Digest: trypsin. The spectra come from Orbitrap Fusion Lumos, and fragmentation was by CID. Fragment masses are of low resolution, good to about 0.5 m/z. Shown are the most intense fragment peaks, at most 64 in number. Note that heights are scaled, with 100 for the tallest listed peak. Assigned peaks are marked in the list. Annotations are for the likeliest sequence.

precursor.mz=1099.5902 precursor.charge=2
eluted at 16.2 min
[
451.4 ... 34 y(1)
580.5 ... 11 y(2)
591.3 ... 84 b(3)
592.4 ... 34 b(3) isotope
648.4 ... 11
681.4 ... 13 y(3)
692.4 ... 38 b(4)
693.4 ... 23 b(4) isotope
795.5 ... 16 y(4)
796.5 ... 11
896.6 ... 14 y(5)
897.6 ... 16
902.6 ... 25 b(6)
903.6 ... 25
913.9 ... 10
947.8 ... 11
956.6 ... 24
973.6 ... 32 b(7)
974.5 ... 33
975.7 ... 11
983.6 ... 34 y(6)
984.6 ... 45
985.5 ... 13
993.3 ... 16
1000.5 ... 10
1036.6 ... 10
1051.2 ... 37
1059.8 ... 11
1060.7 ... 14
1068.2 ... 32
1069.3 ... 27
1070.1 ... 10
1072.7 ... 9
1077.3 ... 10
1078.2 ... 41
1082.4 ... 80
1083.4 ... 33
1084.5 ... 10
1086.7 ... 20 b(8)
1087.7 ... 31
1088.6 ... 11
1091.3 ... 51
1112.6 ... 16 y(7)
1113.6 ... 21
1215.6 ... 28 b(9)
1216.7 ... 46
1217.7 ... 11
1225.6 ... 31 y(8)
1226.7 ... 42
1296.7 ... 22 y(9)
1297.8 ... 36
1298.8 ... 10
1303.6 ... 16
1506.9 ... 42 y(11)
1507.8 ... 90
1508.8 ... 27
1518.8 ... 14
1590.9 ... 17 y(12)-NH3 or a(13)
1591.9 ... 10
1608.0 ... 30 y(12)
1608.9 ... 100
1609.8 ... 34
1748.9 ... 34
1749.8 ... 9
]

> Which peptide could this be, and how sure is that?
(tmtpro)-GNDTPLALESTNTEK(tmtpro) (prob. 99%)